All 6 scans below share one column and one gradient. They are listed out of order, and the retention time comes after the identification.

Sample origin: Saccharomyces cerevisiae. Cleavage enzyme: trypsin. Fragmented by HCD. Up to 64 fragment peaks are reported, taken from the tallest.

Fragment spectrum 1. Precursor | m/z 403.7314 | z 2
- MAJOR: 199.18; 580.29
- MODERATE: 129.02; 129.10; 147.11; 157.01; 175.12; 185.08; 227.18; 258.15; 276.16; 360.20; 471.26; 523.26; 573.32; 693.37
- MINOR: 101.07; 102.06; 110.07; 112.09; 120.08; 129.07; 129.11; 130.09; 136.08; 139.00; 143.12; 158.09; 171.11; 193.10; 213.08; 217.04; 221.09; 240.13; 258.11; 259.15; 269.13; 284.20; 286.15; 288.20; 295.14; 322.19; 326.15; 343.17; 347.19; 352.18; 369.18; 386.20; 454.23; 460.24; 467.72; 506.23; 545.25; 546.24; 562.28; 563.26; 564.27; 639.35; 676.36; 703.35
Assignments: 580.29 (y5), 199.18 (a2), 693.37 (y6), 175.12 (y1), 227.18 (b2), 360.20 (y3), 523.26 (y4), 563.26 (y5-NH3), 136.08 (immonium Y), 343.17 (y3-NH3), 101.07 (immonium Q), 193.10 (GY-CO internal), 221.09 (GY internal), 143.12 (LG-CO internal), 284.20 (b3), 286.15 (y2-NH3), 112.09 (immonium R-NH3), 347.19 (y6 2+), 158.09 (y1-NH3), 171.11 (LG internal), 129.11 (immonium R), 506.23 (y4-NH3)
Proposed peptides: {"LLGYGQR": "secure, 99%"}
RT (min): 23.2

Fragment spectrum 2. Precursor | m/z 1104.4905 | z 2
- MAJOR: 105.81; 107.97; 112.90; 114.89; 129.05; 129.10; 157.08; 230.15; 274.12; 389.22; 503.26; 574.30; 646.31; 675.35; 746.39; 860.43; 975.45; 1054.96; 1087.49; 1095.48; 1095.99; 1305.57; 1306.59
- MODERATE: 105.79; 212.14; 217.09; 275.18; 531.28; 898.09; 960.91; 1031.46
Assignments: 1095.99 (precursor-NH3 2+), 503.26 (y4), 646.31 (b6), 975.45 (y9), 675.35 (y6), 860.43 (y8), 129.10 (y1-H2O), 574.30 (y5), 389.22 (y3), 1305.57 (y12), 230.15 (TK internal), 1087.49 (y10-NH3), 746.39 (y7), 1095.48 (precursor-H2O 2+), 1054.96 (y19 2+), 960.91 (y17 2+), 212.14 (TK-H2O internal), 275.18 (y2), 531.28 (b5)
Proposed peptides: {"VSTKDDEQSNEDNATANNQK": "secure, 99%"}
RT (min): 5.6

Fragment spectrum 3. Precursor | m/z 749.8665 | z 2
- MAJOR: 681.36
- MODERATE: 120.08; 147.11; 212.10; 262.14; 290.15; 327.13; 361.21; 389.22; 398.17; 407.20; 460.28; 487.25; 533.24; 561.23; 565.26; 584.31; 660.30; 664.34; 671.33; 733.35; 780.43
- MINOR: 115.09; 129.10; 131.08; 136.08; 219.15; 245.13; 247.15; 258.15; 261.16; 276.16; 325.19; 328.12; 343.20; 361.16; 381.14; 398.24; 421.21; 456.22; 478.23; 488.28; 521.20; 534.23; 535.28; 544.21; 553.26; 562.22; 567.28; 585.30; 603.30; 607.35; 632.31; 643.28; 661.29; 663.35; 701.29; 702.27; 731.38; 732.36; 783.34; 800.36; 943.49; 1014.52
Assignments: 681.36 (y6), 584.31 (y5), 327.13 (PND internal), 780.43 (y7), 561.23 (PNDAY internal), 487.25 (y4), 398.17 (PNDA internal), 212.10 (PN internal), 660.30 (PNDAYV internal), 664.34 (y6-NH3), 147.11 (y1), 663.35 (y6-H2O), 129.10 (y1-H2O), 701.29 (b7-H2O), 261.16 (y2), 943.49 (y8), 800.36 (b8-H2O), 421.21 (PPPE internal), 136.08 (immonium Y), 131.08 (a2), 1014.52 (y9), 702.27 (b7-NH3), 567.28 (y5-NH3)
Proposed peptides: {"GTPNDAYVPPPENK": "secure, 99%"}
RT (min): 19.7

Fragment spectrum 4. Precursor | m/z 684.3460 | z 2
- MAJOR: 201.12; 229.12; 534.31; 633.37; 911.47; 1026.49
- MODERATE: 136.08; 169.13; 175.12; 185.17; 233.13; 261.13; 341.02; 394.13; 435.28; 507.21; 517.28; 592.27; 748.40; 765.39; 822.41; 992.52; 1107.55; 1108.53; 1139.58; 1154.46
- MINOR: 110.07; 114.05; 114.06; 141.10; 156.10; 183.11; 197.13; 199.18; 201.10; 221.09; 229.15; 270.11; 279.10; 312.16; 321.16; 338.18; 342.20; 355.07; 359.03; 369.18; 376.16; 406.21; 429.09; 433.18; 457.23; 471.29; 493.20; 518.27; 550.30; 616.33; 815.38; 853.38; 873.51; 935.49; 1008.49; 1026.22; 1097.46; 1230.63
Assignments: 201.12 (a2), 1026.49 (y8), 633.37 (y5), 229.12 (b2), 534.31 (y4), 911.47 (y7), 748.40 (y6), 1139.58 (y9), 175.12 (y1), 517.28 (y4-NH3), 136.08 (immonium Y), 394.13 (DYD internal), 169.13 (VP-CO internal), 507.21 (IDYD internal), 321.16 (y2-NH3), 457.23 (b4), 342.20 (b3), 279.10 (DY internal), 197.13 (VP internal), 338.18 (y2), 1008.49 (y8-H2O), 312.16 (DVP internal), 493.20 (DYDV internal)
Proposed peptides: {"DIIDYDVPVYR": "secure, 99%"}
RT (min): 56.0

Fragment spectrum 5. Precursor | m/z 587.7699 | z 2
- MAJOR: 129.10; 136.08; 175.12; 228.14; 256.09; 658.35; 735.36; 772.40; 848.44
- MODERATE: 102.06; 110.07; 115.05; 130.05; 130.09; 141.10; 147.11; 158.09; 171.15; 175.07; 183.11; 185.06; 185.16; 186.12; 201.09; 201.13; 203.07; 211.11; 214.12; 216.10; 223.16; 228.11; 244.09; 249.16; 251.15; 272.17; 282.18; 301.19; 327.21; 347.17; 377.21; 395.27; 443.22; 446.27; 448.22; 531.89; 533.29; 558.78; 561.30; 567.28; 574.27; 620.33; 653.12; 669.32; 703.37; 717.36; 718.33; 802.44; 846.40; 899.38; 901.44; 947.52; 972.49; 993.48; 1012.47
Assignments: 658.35 (y6), 175.12 (y1), 772.40 (y7), 256.09 (b3-H2O), 185.06 (b2-H2O), 901.44 (y8), 102.06 (immonium E), 448.22 (y4), 347.17 (y3), 203.07 (b2), 972.49 (y9), 175.07 (a2), 561.30 (y5), 158.09 (y1-NH3)
Proposed peptides: {"DSAENPLTGDR": "probable, 90%"}
RT (min): 22.0

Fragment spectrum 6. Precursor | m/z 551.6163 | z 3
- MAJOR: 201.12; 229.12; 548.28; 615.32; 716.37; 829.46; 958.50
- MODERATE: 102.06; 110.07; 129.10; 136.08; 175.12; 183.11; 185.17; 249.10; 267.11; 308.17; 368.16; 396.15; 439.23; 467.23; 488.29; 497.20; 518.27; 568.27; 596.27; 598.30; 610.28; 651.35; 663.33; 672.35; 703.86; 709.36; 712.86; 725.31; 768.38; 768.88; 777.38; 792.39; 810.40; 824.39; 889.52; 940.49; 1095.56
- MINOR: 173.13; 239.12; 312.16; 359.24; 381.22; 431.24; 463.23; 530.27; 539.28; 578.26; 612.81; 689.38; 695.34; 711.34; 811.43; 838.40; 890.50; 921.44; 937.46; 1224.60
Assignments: 615.32 (y5), 201.12 (a2), 229.12 (b2), 829.46 (y7), 958.50 (y8), 716.37 (y6), 548.28 (y9 2+), 110.07 (immonium H), 712.86 (y12 2+), 308.17 (y5 2+), 518.27 (y4), 267.11 (EH internal), 102.06 (immonium E), 777.38 (y13 2+), 1095.56 (y9), 175.12 (y1), 663.33 (y11 2+), 497.20 (TEHE internal), 824.39 (b7), 598.30 (y5-NH3), 249.10 (EH-H2O internal), 768.88 (y13-H2O 2+ isotope), 768.38 (y13-H2O 2+), 368.16 (TEH internal), 703.86 (y12-H2O 2+), 467.23 (VTEH internal), 940.49 (y8-H2O), 396.15 (EHE internal), 539.28 (y9-H2O 2+), 937.46 (b8), 1224.60 (y10), 431.24 (y3), 612.81 (y10 2+), 239.12 (EH-CO internal), 695.34 (b6)
Proposed peptides: {"VEVTEHELTPSQQR": "secure, 99%"}
RT (min): 17.4